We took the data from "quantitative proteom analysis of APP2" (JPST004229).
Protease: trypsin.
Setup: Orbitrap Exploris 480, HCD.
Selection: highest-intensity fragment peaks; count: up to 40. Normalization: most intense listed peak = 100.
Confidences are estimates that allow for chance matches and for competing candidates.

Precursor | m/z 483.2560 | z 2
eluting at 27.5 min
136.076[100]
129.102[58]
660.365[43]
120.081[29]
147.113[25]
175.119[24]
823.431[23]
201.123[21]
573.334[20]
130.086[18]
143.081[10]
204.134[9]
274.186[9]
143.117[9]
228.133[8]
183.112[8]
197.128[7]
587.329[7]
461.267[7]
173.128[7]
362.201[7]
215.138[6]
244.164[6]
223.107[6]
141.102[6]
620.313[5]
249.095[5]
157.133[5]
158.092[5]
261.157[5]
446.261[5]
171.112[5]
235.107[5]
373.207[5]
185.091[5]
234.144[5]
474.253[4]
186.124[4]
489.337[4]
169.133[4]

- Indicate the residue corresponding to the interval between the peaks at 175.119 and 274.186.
  A gap of 99.067 fits valine (V), residue mass 99.068.

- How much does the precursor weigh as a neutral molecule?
  Result 964.497 Da; calc: (m/z − 1.00728) × 2.

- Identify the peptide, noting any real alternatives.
  AAYSGLEVR
Conf.: confident

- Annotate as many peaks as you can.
  136.076 immonium Y
143.081 b2+
143.117 internal GL-CO
158.092 y1-NH3+
171.112 internal GL
175.119 y1+
235.107 internal AY
274.186 y2+
474.253 p-H2O++
573.334 y5+
660.365 y6+
823.431 y7+

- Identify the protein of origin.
  S-alkyl-thiohydroximate lyase SUR1 (SUR1, Q9SIV0), residues 172 to 180; it is shared, with other genes numbering 2.

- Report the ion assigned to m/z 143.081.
  That's b2+ at m/z 143.081, in other words the first 2 residues (AA), charge 1+.

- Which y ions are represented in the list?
  y1, y2, y5, y6 and y7.